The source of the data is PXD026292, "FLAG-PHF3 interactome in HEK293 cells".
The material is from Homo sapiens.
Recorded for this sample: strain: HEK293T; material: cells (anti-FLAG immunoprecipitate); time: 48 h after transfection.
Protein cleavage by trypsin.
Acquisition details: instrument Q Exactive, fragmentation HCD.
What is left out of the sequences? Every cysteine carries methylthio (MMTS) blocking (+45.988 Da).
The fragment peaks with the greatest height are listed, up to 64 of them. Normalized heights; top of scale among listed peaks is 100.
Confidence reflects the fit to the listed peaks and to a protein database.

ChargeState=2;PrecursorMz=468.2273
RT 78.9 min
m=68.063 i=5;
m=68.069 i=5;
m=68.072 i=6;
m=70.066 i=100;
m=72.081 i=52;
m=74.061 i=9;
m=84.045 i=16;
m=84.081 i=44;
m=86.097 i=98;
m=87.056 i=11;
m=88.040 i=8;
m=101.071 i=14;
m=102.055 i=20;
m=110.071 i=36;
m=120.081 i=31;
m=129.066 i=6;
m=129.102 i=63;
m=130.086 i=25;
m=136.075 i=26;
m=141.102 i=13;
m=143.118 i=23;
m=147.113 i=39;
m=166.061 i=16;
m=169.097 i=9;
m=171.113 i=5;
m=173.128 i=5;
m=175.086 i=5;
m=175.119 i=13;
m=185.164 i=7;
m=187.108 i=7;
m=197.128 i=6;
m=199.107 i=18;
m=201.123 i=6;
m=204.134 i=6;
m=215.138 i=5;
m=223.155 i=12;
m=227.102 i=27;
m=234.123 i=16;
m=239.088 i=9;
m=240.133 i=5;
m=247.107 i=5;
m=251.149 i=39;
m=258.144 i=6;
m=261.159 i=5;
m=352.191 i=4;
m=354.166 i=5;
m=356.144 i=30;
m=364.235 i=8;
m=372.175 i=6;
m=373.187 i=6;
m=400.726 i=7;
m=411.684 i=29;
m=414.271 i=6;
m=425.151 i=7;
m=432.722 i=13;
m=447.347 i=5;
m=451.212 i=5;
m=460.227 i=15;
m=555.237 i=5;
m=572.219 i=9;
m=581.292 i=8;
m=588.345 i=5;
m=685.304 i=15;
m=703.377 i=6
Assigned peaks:
  147.113 y1
  425.151 y3
  572.219 y4
  685.304 y5
  411.684 y6²⁺
  251.149 b2
  364.235 b3
  129.102 y1-H2O
  130.086 y1-NH3
  258.144 y2-H2O
  223.155 a2
  84.045 immonium E-H2O
  84.081 immonium K-NH3
  86.097 immonium L/I
  102.055 immonium E
  110.071 immonium H
  120.081 immonium F
Top hit: LHLFCEK
Reliability: 99%
Mods: only the fixed ones
Molecular formula: C42H66N10O10S2
Calculated monoisotopic mass: 934.4405 Da
Precursor error: -0.5 ppm
Cleavages seen: 5 of 6
Protein: E3 ubiquitin-protein ligase TRIM21 (TRIM21, P19474)
Species: Homo sapiens